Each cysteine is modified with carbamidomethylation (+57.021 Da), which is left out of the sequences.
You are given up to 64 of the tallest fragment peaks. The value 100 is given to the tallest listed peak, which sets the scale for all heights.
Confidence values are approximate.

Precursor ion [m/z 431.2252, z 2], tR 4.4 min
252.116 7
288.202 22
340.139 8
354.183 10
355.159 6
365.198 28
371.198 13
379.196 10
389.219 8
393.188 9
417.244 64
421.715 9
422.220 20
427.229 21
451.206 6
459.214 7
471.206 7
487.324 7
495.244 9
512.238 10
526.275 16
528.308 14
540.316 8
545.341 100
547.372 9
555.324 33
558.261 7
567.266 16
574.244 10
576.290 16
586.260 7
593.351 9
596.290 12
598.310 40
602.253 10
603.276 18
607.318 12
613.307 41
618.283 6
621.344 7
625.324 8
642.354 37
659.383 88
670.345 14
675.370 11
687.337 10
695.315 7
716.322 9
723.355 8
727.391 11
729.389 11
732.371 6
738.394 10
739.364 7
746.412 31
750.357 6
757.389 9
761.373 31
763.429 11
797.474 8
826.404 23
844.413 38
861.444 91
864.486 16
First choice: DSNKEIR
Match confidence: 99%
Molecular formula: C34H60N12O14
Monoisotopic mass: 860.4352 Da
Error: +0.8 ppm
Matched intensity: 44%
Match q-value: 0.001
From protein: Inositol 1,4,5-trisphosphate-gated calcium channel ITPR1 (Itpr1, P11881)
Species: Mus musculus
Observed mass: 860.436 Da
Order not shown by the fragments: I6-R7
Fragment annotation:
252.116 7 unknown
288.202 22 y2
340.139 8 unknown
354.183 10 unknown
355.159 6 unknown
365.198 28 y6-NH3++
371.198 13 unknown
379.196 10 unknown
389.219 8 unknown
393.188 9 unknown
417.244 64 y3
421.715 9 unknown
422.220 20 precursor-H2O++
427.229 21 unknown
451.206 6 unknown
459.214 7 unknown
471.206 7 unknown
487.324 7 unknown
495.244 9 unknown
512.238 10 unknown
526.275 16 unknown
528.308 14 y4-NH3
540.316 8 unknown
545.341 100 y4
547.372 9 unknown
555.324 33 unknown
558.261 7 unknown
567.266 16 unknown
574.244 10 b5
576.290 16 unknown
586.260 7 unknown
593.351 9 unknown
596.290 12 unknown
598.310 40 unknown
602.253 10 unknown
603.276 18 unknown
607.318 12 unknown
613.307 41 unknown
618.283 6 unknown
621.344 7 unknown
625.324 8 unknown
642.354 37 y5-NH3
659.383 88 y5
670.345 14 unknown
675.370 11 unknown
687.337 10 unknown
695.315 7 unknown
716.322 9 unknown
723.355 8 unknown
727.391 11 unknown
729.389 11 y6-NH3
732.371 6 unknown
738.394 10 unknown
739.364 7 unknown
746.412 31 y6
750.357 6 unknown
757.389 9 unknown
761.373 31 unknown
763.429 11 unknown
797.474 8 unknown
826.404 23 unknown
844.413 38 unknown
861.444 91 precursor
864.486 16 unknown

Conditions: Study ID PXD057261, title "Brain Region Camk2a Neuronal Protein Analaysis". This sample is of Mus musculus origin. Conditions of this sample: extract: BONCAT-labelled protein enrichment (DBCO beads). Cleaved with trypsin. Analysis was carried out on timsTOF Pro.